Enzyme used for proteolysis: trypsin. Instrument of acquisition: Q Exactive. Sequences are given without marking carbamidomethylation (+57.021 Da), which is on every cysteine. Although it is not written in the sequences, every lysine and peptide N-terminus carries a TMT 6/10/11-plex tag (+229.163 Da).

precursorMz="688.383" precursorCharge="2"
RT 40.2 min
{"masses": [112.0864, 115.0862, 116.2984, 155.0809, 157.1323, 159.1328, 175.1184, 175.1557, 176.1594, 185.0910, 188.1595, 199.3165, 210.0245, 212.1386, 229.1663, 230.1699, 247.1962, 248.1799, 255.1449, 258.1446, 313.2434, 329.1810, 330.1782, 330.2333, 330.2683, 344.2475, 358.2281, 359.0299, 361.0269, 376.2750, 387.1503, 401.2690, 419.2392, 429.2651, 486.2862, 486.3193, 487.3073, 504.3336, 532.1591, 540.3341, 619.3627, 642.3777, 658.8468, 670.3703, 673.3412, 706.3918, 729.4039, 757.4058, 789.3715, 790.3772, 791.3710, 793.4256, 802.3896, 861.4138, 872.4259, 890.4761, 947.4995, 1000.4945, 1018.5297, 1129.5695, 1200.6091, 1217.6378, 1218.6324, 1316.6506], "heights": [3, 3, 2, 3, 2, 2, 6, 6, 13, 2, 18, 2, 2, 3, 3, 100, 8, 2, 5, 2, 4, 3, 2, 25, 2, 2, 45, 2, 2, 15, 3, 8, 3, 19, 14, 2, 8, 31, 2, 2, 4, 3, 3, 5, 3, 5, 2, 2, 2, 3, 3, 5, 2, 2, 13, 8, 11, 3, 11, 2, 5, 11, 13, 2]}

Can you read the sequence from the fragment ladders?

In neutral form, the 2+ precursor at m/z 688.383 has a mass of 1374.751 Da.

y ladder, starting at 19.018 for water plus a proton, read from the C-terminus:
y1 376.2750: +357.2572 = K(+229.16)
y2 504.3336: +128.0586 = Q
y3 619.3627: +115.0291 = D
y4 706.3918: +87.0291 = S
y5 793.4256: +87.0338 = S
y6 890.4761: +97.0505 = P
y7 947.4995: +57.0234 = G
y8 1018.5297: +71.0302 = A
Last y ion to whole peptide (MH+): 357.23 = Q with the terminal +229.16

We read the b series from the N-terminus, starting from a proton (1.007):
b1 358.2281: +357.2208 = Q with the terminal +229.16
b2 429.2651: +71.0370 = A
b3 486.2862: +57.0211 = G
b5 670.3703: +184.0841 = possibly P + S (order not shown)
b6 757.4058: +87.0355 = S
b7 872.4259: +115.0201 = D
b8 1000.4945: +128.0686 = Q
The last b ion falls 357.25 short of MH+ minus water, which corresponds to K(+229.16)

The match is the peptide QAGPSSDQK. Its calculated mass is 1374.751 Da.

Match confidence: firm, 99%
Peak annotations: {"155.08": "internal-GP", "185.09": "internal-PS", "230.17": "intact tag", "330.23": "a1", "358.23": "b1", "376.28": "y1", "387.15": "internal-PSSD", "401.27": "a2", "429.27": "b2", "486.29": "b3", "486.32": "y2-H2O", "487.31": "y2-NH3", "504.33": "y2", "619.36": "y3", "642.38": "a5", "670.37": "b5", "706.39": "y4", "729.40": "a6", "757.41": "b6", "793.43": "y5", "872.43": "b7", "890.48": "y6", "947.50": "y7", "1000.49": "b8", "1018.53": "y8"}